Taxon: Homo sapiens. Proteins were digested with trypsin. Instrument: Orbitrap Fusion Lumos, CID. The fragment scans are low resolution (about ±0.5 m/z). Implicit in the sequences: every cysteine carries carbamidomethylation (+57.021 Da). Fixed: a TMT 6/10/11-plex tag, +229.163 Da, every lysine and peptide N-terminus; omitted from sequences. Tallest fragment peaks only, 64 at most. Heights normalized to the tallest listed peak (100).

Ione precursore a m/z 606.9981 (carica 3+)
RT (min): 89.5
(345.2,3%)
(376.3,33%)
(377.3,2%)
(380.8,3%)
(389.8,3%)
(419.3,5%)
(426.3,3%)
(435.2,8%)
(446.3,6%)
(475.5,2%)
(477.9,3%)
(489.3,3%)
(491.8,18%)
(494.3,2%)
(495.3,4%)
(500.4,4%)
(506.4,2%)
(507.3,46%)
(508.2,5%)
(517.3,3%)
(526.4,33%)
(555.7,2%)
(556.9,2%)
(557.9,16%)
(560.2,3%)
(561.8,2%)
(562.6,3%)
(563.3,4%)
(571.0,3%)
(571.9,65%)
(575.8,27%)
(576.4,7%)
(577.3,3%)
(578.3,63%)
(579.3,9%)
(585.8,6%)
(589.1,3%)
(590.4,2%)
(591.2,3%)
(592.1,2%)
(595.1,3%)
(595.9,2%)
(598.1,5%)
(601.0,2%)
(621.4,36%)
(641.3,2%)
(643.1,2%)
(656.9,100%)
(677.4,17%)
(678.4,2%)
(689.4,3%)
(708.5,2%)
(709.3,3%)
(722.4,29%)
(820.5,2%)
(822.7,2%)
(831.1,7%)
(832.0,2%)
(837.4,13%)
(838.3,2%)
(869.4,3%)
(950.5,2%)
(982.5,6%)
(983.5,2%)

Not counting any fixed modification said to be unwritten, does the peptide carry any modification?
No, there is none to report.

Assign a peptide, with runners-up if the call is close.
HGALTCLCVAMK
How sure: high

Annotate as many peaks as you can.
656.9 b10^2+, 571.9 b8^2+, 578.3 y3, 507.3 y2, 621.4 b9^2+, 376.3 y1, 722.4 b11^2+, 491.8 b7^2+, 677.4 y4, 837.4 y5, 579.3 y3 iso1, 435.2 b6^2+, 982.5 b7, 508.2 y2 iso1, 495.3 b3, 709.3 b5, 869.4 b6, 489.3 y2-18, 838.3 y5 iso1, 377.3 y1 iso1, 555.7 y7^2+, 678.4 y4 iso1, 983.5 b7 iso1, 950.5 y6